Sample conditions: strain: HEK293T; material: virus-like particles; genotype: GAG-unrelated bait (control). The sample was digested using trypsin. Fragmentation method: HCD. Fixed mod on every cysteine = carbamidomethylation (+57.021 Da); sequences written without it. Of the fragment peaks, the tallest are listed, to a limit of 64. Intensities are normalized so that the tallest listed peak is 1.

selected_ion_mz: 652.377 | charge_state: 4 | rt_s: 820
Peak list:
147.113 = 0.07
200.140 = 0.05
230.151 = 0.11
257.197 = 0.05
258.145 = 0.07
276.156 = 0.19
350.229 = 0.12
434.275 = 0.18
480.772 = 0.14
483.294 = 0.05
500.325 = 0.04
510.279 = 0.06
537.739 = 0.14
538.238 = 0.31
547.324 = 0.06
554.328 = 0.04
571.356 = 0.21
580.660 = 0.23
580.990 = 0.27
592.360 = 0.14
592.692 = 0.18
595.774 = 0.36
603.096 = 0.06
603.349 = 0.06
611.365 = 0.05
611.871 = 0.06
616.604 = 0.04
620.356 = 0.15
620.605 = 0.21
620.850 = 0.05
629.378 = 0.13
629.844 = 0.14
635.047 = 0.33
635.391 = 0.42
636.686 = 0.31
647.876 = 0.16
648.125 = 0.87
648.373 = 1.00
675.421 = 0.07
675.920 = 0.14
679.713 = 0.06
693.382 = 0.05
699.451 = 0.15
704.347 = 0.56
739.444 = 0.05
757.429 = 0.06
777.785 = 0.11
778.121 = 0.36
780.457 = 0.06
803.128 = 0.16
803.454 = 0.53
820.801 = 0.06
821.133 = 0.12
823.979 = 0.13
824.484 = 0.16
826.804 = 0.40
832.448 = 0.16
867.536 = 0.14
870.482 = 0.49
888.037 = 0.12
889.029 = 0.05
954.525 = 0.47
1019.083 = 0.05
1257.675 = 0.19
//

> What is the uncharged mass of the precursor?
2605.479 Da. Working: subtract the proton mass 1.00728 from the m/z, then multiply by 4.

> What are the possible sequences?
KAAATKKPAPEKKPAEKKPTTEEK
Chance of being right: 99%

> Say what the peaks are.
147.113 y1 | 200.140 b2 | 230.151 internal TK | 257.197 internal KK | 258.145 y2-H2O | 276.156 y2 | 350.229 b7++ | 434.275 b9++ | 480.772 y8++ | 483.294 internal PEKK | 547.324 b11++ | 554.328 b6-NH3 | 571.356 b6 | 580.660 y15+++ | 580.990 y15+++ isotope | 592.360 b17+++ | 592.692 b17+++ isotope | 611.365 b12++ | 611.871 b12++ isotope | 620.356 y23++++ | 620.605 y23++++ isotope | 620.850 y23++++ 2nd isotope | 635.047 b18+++ | 636.686 y17+++ | 647.876 precursor-H2O++++ | 648.125 precursor-NH3++++ | 648.373 precursor-NH3++++ isotope | 675.421 b13++ | 693.382 y12++ | 699.451 b7 | 704.347 y6 | 757.429 y13++ | 777.785 b22+++ | 803.128 y22+++ | 820.801 b23+++ | 821.133 b23+++ isotope | 823.979 b16++ | 824.484 b16++ isotope | 826.804 y23+++ | 832.448 y7 | 867.536 b9 | 870.482 y15++ | 888.037 b17++ | 954.525 y17++ | 1257.675 y11